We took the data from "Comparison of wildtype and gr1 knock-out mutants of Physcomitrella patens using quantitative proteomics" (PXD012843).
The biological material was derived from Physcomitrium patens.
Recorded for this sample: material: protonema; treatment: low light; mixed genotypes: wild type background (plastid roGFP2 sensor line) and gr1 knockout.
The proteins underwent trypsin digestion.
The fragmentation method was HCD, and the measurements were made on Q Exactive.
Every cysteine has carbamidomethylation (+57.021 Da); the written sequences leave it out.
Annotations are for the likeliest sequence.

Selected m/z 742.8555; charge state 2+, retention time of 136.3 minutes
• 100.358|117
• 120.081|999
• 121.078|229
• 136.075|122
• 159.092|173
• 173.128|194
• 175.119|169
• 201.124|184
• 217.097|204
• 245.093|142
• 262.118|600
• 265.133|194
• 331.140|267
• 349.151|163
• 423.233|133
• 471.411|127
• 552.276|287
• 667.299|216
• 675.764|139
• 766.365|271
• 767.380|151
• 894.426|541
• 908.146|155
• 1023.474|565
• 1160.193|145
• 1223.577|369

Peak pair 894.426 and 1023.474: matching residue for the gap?
The distance between the peaks is 129.048, which fits the residue mass of glutamate (E), 129.043.

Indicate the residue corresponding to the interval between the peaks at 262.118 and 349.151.
The residue mass of serine (S) is 87.032, which matches the gap of 87.033.

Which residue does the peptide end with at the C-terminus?
R, arginine.

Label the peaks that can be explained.
| m/z | ion |
|---|---|
| 175.119 | y1 +R |
| 423.233 | y3 +FT |
| 552.276 | y4 +E |
| 667.299 | y5 +D |
| 766.365 | y6 +V |
| 894.426 | y7 +Q |
| 1023.474 | y8 +E |
| 1223.577 | y10 +SL |
| 262.118 | b2 +FN |
| 349.151 | b3 +S |
| 245.093 | b2-NH3 |
| 331.140 | b3-H2O |
| 173.128 | int(SL-CO) |
| 201.124 | int(SL) |
| 120.081 | immonium F |

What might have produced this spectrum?
FNSLEQVDEFTR
Probability: 0.99
Also possible: none

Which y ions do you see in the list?
y1, y3, y4, y5, y6, y7, y8 and y10.